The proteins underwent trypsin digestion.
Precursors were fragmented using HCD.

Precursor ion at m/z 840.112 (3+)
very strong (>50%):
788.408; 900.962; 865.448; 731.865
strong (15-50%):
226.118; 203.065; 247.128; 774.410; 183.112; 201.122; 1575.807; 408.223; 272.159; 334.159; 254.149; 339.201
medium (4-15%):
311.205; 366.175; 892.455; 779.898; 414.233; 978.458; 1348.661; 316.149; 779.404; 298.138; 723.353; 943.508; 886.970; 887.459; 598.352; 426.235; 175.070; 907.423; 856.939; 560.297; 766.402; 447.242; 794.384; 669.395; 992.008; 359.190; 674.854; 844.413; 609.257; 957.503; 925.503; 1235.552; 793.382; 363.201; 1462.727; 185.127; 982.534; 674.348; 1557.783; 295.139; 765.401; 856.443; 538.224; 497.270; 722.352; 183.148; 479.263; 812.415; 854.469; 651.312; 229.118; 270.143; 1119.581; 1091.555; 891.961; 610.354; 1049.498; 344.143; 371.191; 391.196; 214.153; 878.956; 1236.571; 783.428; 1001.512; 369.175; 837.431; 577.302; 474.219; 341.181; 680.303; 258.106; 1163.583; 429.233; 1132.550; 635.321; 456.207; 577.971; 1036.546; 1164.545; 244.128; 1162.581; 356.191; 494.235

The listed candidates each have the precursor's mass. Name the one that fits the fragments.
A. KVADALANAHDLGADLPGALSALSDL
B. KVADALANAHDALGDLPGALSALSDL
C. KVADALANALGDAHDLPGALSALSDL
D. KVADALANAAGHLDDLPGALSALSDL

The answer is KVADALANAAGHLDDLPGALSALSDL, option D. Tally of matched b and y ions: 18 for A, 18 for B, 18 for C and 22 for D.

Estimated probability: 99%
Identified fragments: 175.070: int(SD-CO) | 183.112: int(LS-H2O) | 185.127: int(AL) | 201.122: int(LS) | 203.065: int(SD) | 226.118: int(PGA) | 229.118: y2-H2O+ | 247.128: y2+ | 254.149: int(ALS-H2O) | 258.106: int(ADA) | 272.159: int(ALS) | 316.149: y3-H2O+ | 334.159: y3+ | 339.201: int(LPGA) | 344.143: int(LDD) | 359.190: int(SALS) | 366.175: int(HLD) | 371.191: int(ADAL) | 414.233: b4+ | 426.235: int(PGALS) | 429.233: y4-H2O+ | 447.242: y4+ | 497.270: int(PGALSA) | 560.297: b12++ | 598.352: b6+ | 669.395: b7+ | 674.348: b14++ | 674.854: b14++ iso1 | 723.353: b15-NH3++ | 731.865: b15++ | 766.402: b8-NH3+ | 779.404: b16-H2O++ | 779.898: b16-NH3++ | 783.428: b8+ | 788.408: b16++ | 837.431: b9-NH3+ | 854.469: b9+ | 856.443: b18-H2O++ | 856.939: b18-NH3++ | 865.448: b18++ | 891.961: b19-H2O++ | 892.455: b19-NH3++ | 900.962: b19++ | 925.503: b10+ | 943.508: y10+ | 957.503: b20++ | 982.534: b11+ | 992.008: b21-H2O++ | 1036.546: b22++ | 1119.581: b12+ | 1462.727: b15+ | 1557.783: b16-H2O+ | 1575.807: b16+